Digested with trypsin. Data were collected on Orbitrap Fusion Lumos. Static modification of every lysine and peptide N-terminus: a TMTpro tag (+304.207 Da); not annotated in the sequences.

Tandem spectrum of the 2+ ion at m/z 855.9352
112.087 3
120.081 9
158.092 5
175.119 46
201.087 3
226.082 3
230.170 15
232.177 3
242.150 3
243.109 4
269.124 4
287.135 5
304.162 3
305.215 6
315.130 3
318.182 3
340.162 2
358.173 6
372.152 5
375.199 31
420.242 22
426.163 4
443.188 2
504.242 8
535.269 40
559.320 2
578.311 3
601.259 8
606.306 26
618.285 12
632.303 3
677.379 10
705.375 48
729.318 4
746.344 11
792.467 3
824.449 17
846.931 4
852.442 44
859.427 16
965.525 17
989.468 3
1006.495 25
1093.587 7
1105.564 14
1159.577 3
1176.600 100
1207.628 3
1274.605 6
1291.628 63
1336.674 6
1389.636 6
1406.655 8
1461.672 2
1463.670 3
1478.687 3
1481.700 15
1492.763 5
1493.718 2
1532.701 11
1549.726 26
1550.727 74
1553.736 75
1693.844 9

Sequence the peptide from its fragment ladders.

Precursor record: m/z 855.9352 | charge 2+ | neutral mass 1709.856 Da.

y ions, from the C-terminus, starting at water plus a proton (19.018):
y1 175.119: +156.101 = R
y2 304.162: +129.043 = E
y3 375.199: +71.037 = A
y4 504.242: +129.043 = E
y5 618.285: +114.043 = N
y6 746.344: +128.059 = Q
y7 859.427: +113.083 = L/I
y8 1006.495: +147.068 = F
y9 1105.564: +99.069 = V
y10 1176.600: +71.036 = A
y11 1291.628: +115.028 = D
From the last y ion to the intact peptide (MH+): 419.24 = D with the terminal +304.21

The b ions, taken from the N-terminus, build up from a proton (1.007):
b1 420.242: +419.235 = D with the terminal +304.21
b2 535.269: +115.027 = D
b3 606.306: +71.037 = A
b4 705.375: +99.069 = V
b5 852.442: +147.067 = F
b6 965.525: +113.083 = L/I
b7 1093.587: +128.062 = Q
b8 1207.628: +114.041 = N
b9 1336.674: +129.046 = E
Subtract the last b ion from the whole peptide (MH+, less water): 356.18 = a gap that this step does not resolve

So the match is DDAVFLQNEAER, and its mass works out to 1709.855 Da. Caveat: nothing in these steps tells L from I.

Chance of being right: 0.99
Marked peaks: R-17 immonium at 112.09; F immonium at 120.08; y1-17 at 158.09; y1 at 175.12; int EA at 201.09; int LQ at 242.15; int QN at 243.11; y2-17 at 287.14; y2 at 304.16; tag ion at 305.22; int NEA at 315.13; int AVF at 318.18; y3-17 at 358.17; int QNE at 372.15; y3 at 375.20; b1 at 420.24; int QNEA at 443.19; y4 at 504.24; b2 at 535.27; a3 at 578.31; y5-17 at 601.26; b3 at 606.31; y5 at 618.29; a4 at 677.38; b4 at 705.38; y6-17 at 729.32; y6 at 746.34; a5 at 824.45; precursor-18^2+ at 846.93; b5 at 852.44; y7 at 859.43; b6 at 965.53; y8-17 at 989.47; y8 at 1006.50; b7 at 1093.59; y9 at 1105.56; y10-17 at 1159.58; y10 at 1176.60; b8 at 1207.63; y11-17 at 1274.61; y11 at 1291.63; b9 at 1336.67